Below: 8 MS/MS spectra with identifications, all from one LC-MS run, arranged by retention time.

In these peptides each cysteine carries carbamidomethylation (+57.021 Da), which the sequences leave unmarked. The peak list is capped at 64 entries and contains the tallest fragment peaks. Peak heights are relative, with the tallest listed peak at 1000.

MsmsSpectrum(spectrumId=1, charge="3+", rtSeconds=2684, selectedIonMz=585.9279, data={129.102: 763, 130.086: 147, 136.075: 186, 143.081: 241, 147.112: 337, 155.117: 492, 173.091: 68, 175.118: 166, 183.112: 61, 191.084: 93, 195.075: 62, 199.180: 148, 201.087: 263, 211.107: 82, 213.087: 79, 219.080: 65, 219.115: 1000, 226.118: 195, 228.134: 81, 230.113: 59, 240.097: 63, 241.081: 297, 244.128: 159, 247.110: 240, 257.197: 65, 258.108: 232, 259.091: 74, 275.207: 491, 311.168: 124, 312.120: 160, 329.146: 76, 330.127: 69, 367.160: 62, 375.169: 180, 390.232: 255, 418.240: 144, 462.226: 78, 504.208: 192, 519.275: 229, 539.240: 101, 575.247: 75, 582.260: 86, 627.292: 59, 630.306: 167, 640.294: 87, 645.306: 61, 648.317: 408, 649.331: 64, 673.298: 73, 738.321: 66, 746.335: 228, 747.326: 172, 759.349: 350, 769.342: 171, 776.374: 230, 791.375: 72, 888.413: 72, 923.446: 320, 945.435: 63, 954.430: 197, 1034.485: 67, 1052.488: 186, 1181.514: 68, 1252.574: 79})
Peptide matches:
1. M(+15.99)VQEAEEFQEEDKK (0.99)
Calculated monoisotopic mass: 1754.7669 Da
Bonds covered: 12 of 13
Annotation:
- y1-H2O+, 129.102
- y1-NH3+, 130.086
- y1+, 147.112
- internal-EA-CO, 173.091
- b2-CH4SO+, 183.112
- internal-EA, 201.087
- a2+, 219.115
- internal-VQ, 228.134
- internal-QE-CO, 230.113
- internal-QE-H2O, 240.097
- internal-EE-H2O, 241.081
- internal-DK, 244.128
- b2+, 247.110
- y2-H2O+, 257.197
- internal-QE, 258.108
- internal-EE, 259.091
- y2+, 275.207
- b3-CH4SO+, 311.168
- internal-EAE-H2O, 312.120
- internal-QEA, 329.146
- internal-EAE, 330.127
- b3+, 375.169
- y3+, 390.232
- y7++, 462.226
- b4+, 504.208
- y4+, 519.275
- b5+, 575.247
- y9-H2O++, 582.260
- y5-H2O+, 630.306
- b6-CH4SO+, 640.294
- y5+, 648.317
- y12-H2O++, 746.335
- y6-NH3+, 759.349
- y6+, 776.374
- y7+, 923.446
- y8-H2O+, 1034.485
- y8+, 1052.488
- y9+, 1181.514
- y10+, 1252.574

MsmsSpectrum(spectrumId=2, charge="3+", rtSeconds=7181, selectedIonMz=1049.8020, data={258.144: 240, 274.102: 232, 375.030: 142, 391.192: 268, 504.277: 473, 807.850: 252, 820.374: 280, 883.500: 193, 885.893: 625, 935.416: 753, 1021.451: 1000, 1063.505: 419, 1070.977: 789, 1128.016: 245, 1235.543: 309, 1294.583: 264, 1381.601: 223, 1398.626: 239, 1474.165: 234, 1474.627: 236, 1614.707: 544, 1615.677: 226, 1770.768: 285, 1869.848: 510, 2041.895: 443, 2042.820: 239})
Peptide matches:
1. TVGESSADM(+15.99)LVGDVGVSEYGDKDNSDLSER (0.90)
Calculated monoisotopic mass: 3146.3834 Da
Bonds covered: 14 of 29
Annotation:
- b3+, 258.144
- internal-GES, 274.102
- y3+, 391.192
- y4+, 504.277
- y14++, 807.850
- y7+, 820.374
- y16++, 885.893
- y8+, 935.416
- y19++, 1021.451
- y9+, 1063.505
- y20++, 1070.977
- y11+, 1235.543
- y12-NH3+, 1381.601
- y12+, 1398.626
- y28++, 1474.165
- y14+, 1614.707
- y16+, 1770.768
- y17+, 1869.848
- y19+, 2041.895

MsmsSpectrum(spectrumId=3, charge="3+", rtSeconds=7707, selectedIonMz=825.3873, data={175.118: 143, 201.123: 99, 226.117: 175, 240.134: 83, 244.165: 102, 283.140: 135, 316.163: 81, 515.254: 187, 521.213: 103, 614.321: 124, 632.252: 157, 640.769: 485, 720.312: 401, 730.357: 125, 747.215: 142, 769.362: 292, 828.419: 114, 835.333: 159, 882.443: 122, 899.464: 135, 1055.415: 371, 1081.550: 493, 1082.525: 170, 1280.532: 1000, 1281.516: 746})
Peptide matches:
1. LANAHDFIQALPQGYDAQCGER (0.90)
Calculated monoisotopic mass: 2473.1445 Da
Bonds covered: 9 of 21
Annotation:
- y1+, 175.118
- internal-PQ, 226.117
- internal-PQG, 283.140
- y4+, 521.213
- y5-NH3+, 632.252
- y11++, 640.769
- y6+, 720.312
- b14-NH3++, 730.357
- b7+, 769.362
- y7+, 835.333
- b8+, 882.443
- y9+, 1055.415
- b10+, 1081.550
- y11+, 1280.532

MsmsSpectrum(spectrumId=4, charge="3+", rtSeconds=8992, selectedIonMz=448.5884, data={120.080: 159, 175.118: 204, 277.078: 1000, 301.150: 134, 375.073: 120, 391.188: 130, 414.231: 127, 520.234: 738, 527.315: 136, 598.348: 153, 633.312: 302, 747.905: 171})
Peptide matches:
1. VSGGLLAILESER (0.99)
Calculated monoisotopic mass: 1342.7456 Da
Bonds covered: 8 of 12
Annotation:
- y1+, 175.118
- b4+, 301.150
- y3+, 391.188
- b5+, 414.231
- y4+, 520.234
- b6+, 527.315
- b7+, 598.348
- y5+, 633.312

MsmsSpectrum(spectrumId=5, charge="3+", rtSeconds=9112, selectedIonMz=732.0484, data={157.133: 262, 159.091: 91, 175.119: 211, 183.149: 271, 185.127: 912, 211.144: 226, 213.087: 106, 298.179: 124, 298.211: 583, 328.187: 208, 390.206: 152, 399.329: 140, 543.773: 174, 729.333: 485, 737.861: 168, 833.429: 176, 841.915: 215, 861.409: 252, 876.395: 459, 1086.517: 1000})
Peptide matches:
1. LAIVDPLSGNQPLFSHDNTR (0.90)
Calculated monoisotopic mass: 2193.1178 Da
Bonds covered: 8 of 19
Annotation:
- a2+, 157.133
- y1+, 175.119
- internal-PL-CO, 183.149
- b2+, 185.127
- internal-PL, 211.144
- internal-DP, 213.087
- b3+, 298.211
- internal-IVD, 328.187
- y3+, 390.206
- y9++, 543.773
- y6+, 729.333
- y15++, 841.915
- y7+, 876.395
- y9+, 1086.517

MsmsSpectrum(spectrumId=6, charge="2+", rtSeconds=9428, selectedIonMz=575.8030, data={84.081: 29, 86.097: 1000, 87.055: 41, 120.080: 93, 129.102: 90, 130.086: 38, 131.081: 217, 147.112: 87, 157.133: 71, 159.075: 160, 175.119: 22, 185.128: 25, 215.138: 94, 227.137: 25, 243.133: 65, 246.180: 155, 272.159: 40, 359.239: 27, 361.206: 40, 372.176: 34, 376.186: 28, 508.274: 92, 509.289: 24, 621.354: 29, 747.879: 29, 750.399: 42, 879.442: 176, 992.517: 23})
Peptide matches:
1. SAIEELFDVK (0.99)
Calculated monoisotopic mass: 1149.5918 Da
Bonds covered: 8 of 9
Annotation:
- immonium K-NH3, 84.081
- immonium L/I, 86.097
- immonium F, 120.080
- y1-H2O+, 129.102
- y1-NH3+, 130.086
- a2+, 131.081
- y1+, 147.112
- internal-AI-CO, 157.133
- b2+, 159.075
- internal-AI, 185.128
- internal-IE-CO, 215.138
- internal-IE, 243.133
- y2+, 246.180
- b3+, 272.159
- y3+, 361.206
- internal-IEE, 372.176
- internal-LFD, 376.186
- y4+, 508.274
- y5+, 621.354
- y6+, 750.399
- y7+, 879.442
- y8+, 992.517

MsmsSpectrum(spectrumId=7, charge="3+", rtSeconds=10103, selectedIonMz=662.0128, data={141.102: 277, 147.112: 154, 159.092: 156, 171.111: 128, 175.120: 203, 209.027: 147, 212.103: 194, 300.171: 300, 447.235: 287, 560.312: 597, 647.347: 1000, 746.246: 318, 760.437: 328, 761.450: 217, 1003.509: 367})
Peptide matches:
1. IWLDPNEINEISLANSR (0.90)
Calculated monoisotopic mass: 1983.0062 Da
Bonds covered: 7 of 16
Annotation:
- immonium W, 159.092
- y1+, 175.120
- internal-PN, 212.103
- b2+, 300.171
- y4+, 447.235
- y5+, 560.312
- y6+, 647.347
- y7+, 760.437
- y9+, 1003.509

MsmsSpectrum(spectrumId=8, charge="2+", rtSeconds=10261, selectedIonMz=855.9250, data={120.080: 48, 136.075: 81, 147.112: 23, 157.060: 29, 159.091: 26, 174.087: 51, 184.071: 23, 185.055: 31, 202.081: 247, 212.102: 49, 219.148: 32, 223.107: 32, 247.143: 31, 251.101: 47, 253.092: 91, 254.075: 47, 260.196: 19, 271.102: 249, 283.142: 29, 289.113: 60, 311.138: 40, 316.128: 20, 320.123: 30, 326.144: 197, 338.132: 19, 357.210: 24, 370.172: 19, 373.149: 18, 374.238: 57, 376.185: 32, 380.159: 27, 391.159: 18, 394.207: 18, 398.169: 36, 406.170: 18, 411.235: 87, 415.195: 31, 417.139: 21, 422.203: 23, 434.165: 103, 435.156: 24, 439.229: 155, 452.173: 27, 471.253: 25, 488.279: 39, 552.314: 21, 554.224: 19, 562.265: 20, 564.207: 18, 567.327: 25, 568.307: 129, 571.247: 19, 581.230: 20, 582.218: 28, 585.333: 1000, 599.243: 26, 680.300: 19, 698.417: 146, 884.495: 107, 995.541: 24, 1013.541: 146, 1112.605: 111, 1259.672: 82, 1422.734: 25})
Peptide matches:
1. NSSYFVEWIPNNIK (0.99)
Calculated monoisotopic mass: 1709.8413 Da
Bonds covered: 12 of 13
Annotation:
- immonium F, 120.080
- immonium Y, 136.075
- y1+, 147.112
- immonium W, 159.091
- a2+, 174.087
- b2-H2O+, 184.071
- b2-NH3+, 185.055
- b2+, 202.081
- internal-PN, 212.102
- internal-FV-CO, 219.148
- internal-SY-CO, 223.107
- internal-FV, 247.143
- internal-SY, 251.101
- y2+, 260.196
- b3-H2O+, 271.102
- internal-YF-CO, 283.142
- b3+, 289.113
- internal-YF, 311.138
- internal-EW, 316.128
- internal-SSY-H2O, 320.123
- internal-PNN, 326.144
- internal-SSY, 338.132
- y3-NH3+, 357.210
- y3+, 374.238
- internal-FVE, 376.185
- internal-SYF-H2O, 380.159
- internal-SYF, 398.169
- internal-VEW, 415.195
- b4-H2O+, 434.165
- internal-IPNN, 439.229
- b4+, 452.173
- y4-NH3+, 471.253
- y4+, 488.279
- internal-FVEW, 562.265
- y5-NH3+, 568.307
- a5+, 571.247
- b5-H2O+, 581.230
- b5-NH3+, 582.218
- y5+, 585.333
- b5+, 599.243
- b6-H2O+, 680.300
- y6+, 698.417
- y7+, 884.495
- y8+, 1013.541
- y9+, 1112.605
- y10+, 1259.672
- y11+, 1422.734

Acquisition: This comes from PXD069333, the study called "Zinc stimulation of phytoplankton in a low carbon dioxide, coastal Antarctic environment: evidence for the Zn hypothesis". Shipboard incubation experiments with natural coastal Antarctic phytoplankton communities tested whether zinc, iron and vitamin B12 limit growth. Seawater was amended with iron, zinc, B12, combinations, or the iron chelator desferrioxamine B, and the biomass was analysed by metaproteomics to detect zinc and iron stress proteins. The proteins underwent trypsin digestion. Spectrometer: Orbitrap Fusion.